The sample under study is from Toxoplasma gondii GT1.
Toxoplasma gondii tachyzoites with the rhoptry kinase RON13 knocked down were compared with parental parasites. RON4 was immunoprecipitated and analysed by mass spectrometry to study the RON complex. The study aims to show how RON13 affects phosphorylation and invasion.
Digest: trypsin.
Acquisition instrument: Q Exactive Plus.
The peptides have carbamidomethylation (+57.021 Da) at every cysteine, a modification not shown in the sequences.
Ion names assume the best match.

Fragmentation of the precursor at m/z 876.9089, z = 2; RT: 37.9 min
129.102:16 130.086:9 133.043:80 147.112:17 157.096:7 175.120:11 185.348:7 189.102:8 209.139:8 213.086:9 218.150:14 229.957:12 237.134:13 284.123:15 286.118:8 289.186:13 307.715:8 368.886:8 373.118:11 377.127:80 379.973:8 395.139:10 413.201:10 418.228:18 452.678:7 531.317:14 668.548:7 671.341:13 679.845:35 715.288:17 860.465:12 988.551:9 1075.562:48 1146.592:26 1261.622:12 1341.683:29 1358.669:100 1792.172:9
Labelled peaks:
147.112,y1 +K
218.150,y2 +A
289.186,y3 +A
418.228,y4 +E
531.317,y5 +I
860.465,y8 +TDI
1075.562,y10 +SQ
1146.592,y11 +A
1261.622,y12 +D
1358.669,y13 +P
679.845,y13++
395.139,b3 +FSC
129.102,y1-H2O
130.086,y1-NH3
671.341,y13-NH3++
377.127,b3-H2O
213.086,PD internal
284.123,PDA internal
373.118,CPD internal
133.043,immonium C(cam)
Rank 1: FSCPDASQTDIIEAAK (99%)
PTMs: only the fixed ones | Formula: C74H117N19O28S | Theoretical neutral mass: 1751.8036 Da | Share of listed intensity explained: 75% | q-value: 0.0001 | Measured neutral mass: 1751.803 Da | Order not shown by the fragments: F1-C3, S7-Q8, T9-I11